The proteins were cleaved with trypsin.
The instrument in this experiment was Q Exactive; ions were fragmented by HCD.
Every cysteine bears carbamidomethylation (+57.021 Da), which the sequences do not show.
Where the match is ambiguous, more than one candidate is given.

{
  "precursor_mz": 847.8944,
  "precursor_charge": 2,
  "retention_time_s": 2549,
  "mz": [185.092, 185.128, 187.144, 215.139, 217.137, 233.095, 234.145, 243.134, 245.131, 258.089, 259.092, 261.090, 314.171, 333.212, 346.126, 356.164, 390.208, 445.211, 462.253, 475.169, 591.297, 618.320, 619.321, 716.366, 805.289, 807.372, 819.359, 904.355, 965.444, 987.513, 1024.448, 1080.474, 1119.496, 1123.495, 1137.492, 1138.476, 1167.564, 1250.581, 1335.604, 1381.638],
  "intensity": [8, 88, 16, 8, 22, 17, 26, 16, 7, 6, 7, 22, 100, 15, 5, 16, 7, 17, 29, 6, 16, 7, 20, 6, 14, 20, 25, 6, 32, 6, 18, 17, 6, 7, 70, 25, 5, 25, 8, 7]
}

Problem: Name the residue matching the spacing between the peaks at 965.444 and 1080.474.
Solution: The interval measures 115.030 and matches aspartate (D), residue mass 115.027.

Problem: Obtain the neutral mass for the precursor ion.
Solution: Applying (m/z − 1.00728) × 2 yields 1693.774 Da.

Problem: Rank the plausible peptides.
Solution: ALEMLGDSASEEEVSK
How sure: high

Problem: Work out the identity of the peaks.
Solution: 314.171 -> b3 | 185.128 -> b2 | 1137.492 -> y11 | 965.444 -> y9 | 462.253 -> y4 | 234.145 -> y2 | 1250.581 -> y12 | 261.090 -> int(EM) | 217.137 -> int(ML-CO) | 807.372 -> y7 | 1080.474 -> y10 | 233.095 -> int(EM-CO) | 445.211 -> b4 | 591.297 -> y5 | 243.134 -> int(LE) | 333.212 -> y3 | 215.139 -> int(LE-CO) | 245.131 -> int(ML) | 259.092 -> int(EE) | 475.169 -> int(SEEE) | 346.126 -> int(SEE)

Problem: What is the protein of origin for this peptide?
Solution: (d)CMP kinase (LMXM_25_2020, E9AXT4), residues 278 to 293.